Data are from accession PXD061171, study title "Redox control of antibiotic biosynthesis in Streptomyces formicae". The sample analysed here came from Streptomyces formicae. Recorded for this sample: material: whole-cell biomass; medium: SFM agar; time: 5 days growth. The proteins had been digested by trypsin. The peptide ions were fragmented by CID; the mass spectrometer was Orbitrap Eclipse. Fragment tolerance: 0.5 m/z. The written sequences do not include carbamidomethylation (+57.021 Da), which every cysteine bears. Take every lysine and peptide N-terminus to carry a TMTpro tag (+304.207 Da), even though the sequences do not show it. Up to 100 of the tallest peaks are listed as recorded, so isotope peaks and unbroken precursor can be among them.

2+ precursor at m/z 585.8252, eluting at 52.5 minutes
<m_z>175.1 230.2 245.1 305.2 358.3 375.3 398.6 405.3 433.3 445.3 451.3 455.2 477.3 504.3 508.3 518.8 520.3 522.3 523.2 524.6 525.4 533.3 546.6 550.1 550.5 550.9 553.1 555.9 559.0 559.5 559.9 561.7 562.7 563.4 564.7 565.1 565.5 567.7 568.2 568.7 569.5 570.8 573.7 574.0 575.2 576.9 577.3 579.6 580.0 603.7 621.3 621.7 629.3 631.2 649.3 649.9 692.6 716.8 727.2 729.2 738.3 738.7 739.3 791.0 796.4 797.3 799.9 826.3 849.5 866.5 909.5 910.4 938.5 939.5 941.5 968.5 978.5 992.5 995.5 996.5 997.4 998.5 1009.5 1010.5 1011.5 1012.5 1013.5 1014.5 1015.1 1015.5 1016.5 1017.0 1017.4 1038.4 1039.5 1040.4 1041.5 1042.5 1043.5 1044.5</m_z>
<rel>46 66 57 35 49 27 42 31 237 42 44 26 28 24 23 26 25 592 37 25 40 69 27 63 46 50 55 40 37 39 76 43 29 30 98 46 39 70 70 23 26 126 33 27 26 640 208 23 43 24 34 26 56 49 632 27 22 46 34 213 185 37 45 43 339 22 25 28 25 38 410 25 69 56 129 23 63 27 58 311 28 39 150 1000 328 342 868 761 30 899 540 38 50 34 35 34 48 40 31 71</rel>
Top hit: QSEFLSR
Assignment confidence: very high, 98%
Bond coverage: 6 of 6 | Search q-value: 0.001
Ion assignments: 576.9 prec-H2O++, 649.3 b3+, 522.3 y4+, 909.5 b5+, 796.4 b4+, 996.5 b6+, 433.3 b1+, 738.3 y6+, 978.5 b6-H2O+, 245.1 y2-NH3+, 175.1 y1+, 523.2 y4+ isotope, 621.3 a3+, 405.3 a1+, 997.4 b6+ isotope, 375.3 y3+, 520.3 b2+, 910.4 b5+ isotope, 504.3 y4-H2O+, 797.3 b4+ isotope